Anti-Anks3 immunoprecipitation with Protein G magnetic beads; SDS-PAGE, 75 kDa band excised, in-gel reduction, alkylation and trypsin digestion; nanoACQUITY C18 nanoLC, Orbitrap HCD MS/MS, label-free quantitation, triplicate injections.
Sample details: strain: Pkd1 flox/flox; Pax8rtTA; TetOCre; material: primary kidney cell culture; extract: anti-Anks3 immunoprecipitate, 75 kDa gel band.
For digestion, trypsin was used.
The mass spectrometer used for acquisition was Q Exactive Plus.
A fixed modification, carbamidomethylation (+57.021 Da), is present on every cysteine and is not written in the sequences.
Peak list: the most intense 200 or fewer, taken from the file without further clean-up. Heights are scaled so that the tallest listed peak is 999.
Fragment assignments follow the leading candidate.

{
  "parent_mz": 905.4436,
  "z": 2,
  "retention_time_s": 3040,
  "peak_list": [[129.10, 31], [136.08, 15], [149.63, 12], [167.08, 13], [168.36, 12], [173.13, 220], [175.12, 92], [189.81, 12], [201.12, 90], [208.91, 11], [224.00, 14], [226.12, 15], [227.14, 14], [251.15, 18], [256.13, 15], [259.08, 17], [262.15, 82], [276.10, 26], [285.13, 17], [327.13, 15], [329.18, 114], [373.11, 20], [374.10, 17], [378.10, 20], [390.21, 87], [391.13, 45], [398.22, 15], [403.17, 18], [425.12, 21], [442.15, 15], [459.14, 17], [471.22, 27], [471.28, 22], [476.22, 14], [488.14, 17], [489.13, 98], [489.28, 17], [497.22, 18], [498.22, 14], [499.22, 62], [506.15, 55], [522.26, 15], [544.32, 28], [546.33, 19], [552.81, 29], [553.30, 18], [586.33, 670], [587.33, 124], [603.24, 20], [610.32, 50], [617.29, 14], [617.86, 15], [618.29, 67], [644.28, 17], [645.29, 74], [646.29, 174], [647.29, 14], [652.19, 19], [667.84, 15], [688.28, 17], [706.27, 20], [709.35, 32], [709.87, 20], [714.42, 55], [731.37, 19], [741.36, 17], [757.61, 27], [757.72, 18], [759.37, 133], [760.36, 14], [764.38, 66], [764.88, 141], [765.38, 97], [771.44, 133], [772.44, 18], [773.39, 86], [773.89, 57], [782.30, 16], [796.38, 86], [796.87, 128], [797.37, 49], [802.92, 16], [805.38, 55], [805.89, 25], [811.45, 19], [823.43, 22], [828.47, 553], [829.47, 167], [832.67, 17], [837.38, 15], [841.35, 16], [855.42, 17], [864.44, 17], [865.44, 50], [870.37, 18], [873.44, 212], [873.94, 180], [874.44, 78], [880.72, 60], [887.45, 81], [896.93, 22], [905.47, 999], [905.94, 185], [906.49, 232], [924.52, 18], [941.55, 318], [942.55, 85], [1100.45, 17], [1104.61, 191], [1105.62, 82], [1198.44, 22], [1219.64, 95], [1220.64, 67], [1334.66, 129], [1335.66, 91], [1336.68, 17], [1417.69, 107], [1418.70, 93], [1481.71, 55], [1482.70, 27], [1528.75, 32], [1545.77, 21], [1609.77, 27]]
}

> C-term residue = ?
R, that is, arginine.

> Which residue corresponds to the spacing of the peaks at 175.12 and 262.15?
A gap of 87.03 fits serine (S), residue mass 87.03.

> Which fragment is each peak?
- y5, 586.33
- y8, 828.47
- y9, 941.55
- a2, 173.13
- precursor-CH4SO(2+), 873.44
- y10, 1104.61
- precursor-CH4SO(2+) iso1, 873.94
- y8 iso1, 829.47
- y7, 771.44
- y12, 1334.66
- y14-NH3(2+), 796.87
- y5 iso1, 587.33
- b3, 329.18
- y11, 1219.64
- y1, 175.12
- y12 iso1, 1335.66
- b2, 201.12
- y3, 390.21
- y14-CH4SO(2+), 773.39
- y14-H2O(2+), 796.38
- y9 iso1, 942.55
- y10 iso1, 1105.62
- y2, 262.15
- precursor-CH4SO(2+) iso2, 874.44
- y11 iso1, 1220.64
- y14-CH4SO(2+) iso1, 773.89
- y14(2+), 805.38
- y6, 714.42
- y13, 1481.71
- int QM(+15.99)DD, 506.15
- y11(2+), 610.32
- y14-NH3(2+) iso1, 797.37
- int QM(+15.99)D, 391.13
- y13-CH4SO(2+), 709.35
- y10(2+), 552.81
- y14, 1609.77
- int QM(+15.99), 276.10
- y14(2+) iso1, 805.89
- y9(2+), 471.28
- precursor-NH3(2+), 896.93
- y14-CH4SO, 1545.77
- b6, 706.27
- int M(+15.99)DD, 378.10
- y8-NH3, 811.45
- y7 iso1, 772.44
- y9-NH3, 924.52
- y12 iso2, 1336.68
- y4, 489.28
- y13(2+), 741.36
- y12(2+), 667.84
- imm Y, 136.08
- b4, 476.22

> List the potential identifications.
{"TVQM(+15.99)DDYLGGKPVQSR": "99%"}

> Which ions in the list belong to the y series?
y1, y2, y3, y4, y5, y6, y7, y8, y9, y10, y11, y12, y13 and y14.